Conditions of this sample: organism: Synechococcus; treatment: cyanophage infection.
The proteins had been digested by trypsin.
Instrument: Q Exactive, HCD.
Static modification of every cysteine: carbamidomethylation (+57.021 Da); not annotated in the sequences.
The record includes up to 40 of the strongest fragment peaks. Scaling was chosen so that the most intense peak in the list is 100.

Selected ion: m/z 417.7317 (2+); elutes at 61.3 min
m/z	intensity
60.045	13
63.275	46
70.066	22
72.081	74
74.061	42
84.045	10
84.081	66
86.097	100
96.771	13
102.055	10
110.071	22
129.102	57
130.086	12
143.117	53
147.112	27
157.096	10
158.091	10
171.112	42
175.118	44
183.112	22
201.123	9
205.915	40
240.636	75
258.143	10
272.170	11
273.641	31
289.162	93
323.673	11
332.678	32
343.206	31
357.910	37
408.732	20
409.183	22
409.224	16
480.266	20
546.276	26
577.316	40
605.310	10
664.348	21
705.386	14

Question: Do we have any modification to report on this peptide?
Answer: No modifications to list.

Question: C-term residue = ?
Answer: Arginine [R].

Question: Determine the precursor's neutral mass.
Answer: By the relation M = (m/z − 1.00728) × 2, M is 833.449 Da.

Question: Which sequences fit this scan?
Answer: GLSPHAPR
Estimated confidence: 0.99

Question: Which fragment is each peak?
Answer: immonium L/I 86.097 | y5 2+ 289.162 | y4 2+ 240.636 | a2 143.117 | y1 175.118 | b2 171.112 | y5 577.316 | y6 2+ 332.678 | y3 343.206 | immonium H 110.071 | immonium P 70.066 | internal-LS-H2O 183.112 | y6 664.348 | y4 480.266 | immonium S 60.045 | y6-H2O 2+ 323.673 | y2 272.170 | y1-NH3 158.091 | b3 258.143 | internal-LS 201.123

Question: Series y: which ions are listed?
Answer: y1, y2, y3, y4, y5 and y6.

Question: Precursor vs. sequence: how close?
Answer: From the calculated m/z, 417.7327, an error of -2.3 ppm follows.

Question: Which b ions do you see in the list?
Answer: b2 and b3.

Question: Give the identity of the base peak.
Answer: That's immonium L/I at m/z 86.097, in other words the immonium ion of leucine or isoleucine.